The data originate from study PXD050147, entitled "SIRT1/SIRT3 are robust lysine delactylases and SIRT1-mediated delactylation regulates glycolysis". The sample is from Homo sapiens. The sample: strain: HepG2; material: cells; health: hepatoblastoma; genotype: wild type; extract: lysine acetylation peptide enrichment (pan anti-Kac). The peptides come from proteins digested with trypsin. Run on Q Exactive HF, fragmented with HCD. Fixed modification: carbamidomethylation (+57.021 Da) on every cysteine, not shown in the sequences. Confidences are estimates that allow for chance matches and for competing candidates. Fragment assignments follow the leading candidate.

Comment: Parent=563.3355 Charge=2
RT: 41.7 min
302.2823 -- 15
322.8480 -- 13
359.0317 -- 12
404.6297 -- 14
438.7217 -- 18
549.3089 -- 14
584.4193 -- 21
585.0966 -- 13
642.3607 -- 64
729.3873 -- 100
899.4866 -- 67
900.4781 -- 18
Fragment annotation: 642.36 -> y5, 729.39 -> y6, 899.49 -> y7
Candidate: ILK(+42.01)SPEIQR
Confidence in the match: 0.90
Alternative assignments: none
Mass error: +1.0 ppm; Intensity explained: 63%; Cleavages seen: 3 of 8; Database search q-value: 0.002; Protein's organism: Homo sapiens; Observed mass: 1124.656 Da; Order taken from the database: P5-R9